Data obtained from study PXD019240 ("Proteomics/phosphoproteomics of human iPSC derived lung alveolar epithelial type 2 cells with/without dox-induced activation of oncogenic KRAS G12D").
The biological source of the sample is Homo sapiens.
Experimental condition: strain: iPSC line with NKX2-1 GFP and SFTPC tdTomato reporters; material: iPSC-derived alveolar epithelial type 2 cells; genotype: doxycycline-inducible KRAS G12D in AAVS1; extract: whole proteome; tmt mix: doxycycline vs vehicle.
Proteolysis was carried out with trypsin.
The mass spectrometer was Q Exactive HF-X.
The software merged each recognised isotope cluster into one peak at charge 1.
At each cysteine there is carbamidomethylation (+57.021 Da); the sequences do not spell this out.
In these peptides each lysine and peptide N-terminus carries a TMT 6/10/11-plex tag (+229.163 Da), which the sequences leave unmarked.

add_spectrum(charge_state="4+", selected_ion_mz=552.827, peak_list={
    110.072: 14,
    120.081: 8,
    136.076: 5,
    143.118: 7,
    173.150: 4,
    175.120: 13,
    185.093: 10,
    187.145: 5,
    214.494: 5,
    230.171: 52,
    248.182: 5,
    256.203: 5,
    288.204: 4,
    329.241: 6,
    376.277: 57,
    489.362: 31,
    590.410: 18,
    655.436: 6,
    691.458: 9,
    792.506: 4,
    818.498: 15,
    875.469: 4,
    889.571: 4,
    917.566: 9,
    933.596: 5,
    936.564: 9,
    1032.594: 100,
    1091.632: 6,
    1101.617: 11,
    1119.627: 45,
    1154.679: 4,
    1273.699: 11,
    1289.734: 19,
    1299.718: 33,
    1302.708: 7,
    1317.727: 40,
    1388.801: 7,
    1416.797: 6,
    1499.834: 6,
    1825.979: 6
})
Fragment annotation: 376.277 -> y1 +K | 489.362 -> y2 +L | 590.410 -> y3 +T | 691.458 -> y4 +T | 792.506 -> y5 +T | 818.498 -> b3 +ACK | 917.566 -> b4 +V | 1032.594 -> b5 +D | 1119.627 -> b6 +S | 1317.727 -> b8 +PT | 1416.797 -> b9 +V | 1101.617 -> b6-H2O | 1299.718 -> b8-H2O | 1499.834 -> b10-H2O | 889.571 -> a4 | 1091.632 -> a6 | 1289.734 -> a8 | 1388.801 -> a9 | 185.093 -> internal-SP | 230.171 -> whole tag
Peptide: ACKVDSPTVTTTLK (prob. 0.99)
Chemical formula: C88[13C]12H173N20[15N]3O29S
Intensity explained: 78%
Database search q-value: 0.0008
Precursor neutral mass: 2207.279 Da
Order not fixed by the main ion series: A1-K3, P7-T8